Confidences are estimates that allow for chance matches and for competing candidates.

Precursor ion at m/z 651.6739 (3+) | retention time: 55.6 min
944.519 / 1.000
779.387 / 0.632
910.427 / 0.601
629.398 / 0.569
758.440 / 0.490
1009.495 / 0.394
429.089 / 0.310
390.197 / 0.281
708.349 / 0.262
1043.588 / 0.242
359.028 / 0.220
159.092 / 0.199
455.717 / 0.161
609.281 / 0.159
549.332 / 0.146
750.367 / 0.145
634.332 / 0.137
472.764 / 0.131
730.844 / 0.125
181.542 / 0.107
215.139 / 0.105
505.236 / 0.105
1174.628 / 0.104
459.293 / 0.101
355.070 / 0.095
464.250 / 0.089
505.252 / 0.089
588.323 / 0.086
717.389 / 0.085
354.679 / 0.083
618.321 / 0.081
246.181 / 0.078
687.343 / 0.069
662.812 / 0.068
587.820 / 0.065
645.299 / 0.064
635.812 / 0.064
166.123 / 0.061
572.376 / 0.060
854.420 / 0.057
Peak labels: y(2) = 246.181, y(4) = 459.293, y(5) = 572.376, y(6) = 629.398, y(7) = 758.440, y(8) = 944.519, y(8) 2+ = 472.764, y(9) = 1043.588, y(10) = 1174.628, y(10) 2+ = 587.820, b(6) = 609.281, b(7) = 708.349, b(7) 2+ = 354.679, b(8) = 779.387, b(8) 2+ = 390.197, b(9) = 910.427, b(9) 2+ = 455.717, b(10) = 1009.495, b(10) 2+ = 505.252, b(12) 2+ = 662.812, b(16) 2+ = 854.420, y(8)-NH3 2+ = 464.250, imm(W) = 159.092, y(10) 2+ isotope = 588.323
Sequence: MHSGPVVAMVWEGLNVVK
Assignment confidence: high
Modifications: none | Molecular formula: C88H141N23O23S2 | Error: -0.7 ppm | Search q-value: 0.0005 | Residues the ladder does not order: M1-V6, N15-V16, V17-K18

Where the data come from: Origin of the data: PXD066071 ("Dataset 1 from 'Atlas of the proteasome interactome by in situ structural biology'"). Species of origin: Homo sapiens. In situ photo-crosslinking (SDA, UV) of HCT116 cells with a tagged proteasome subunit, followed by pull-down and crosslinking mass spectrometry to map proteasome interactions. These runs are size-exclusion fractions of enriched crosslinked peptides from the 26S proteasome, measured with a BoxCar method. Experimental condition: treatment: in situ SDA crosslinking with UV; fraction: SEC fraction 7. The enzyme used for digestion was trypsin. Tandem mass spectra were obtained on Orbitrap Eclipse.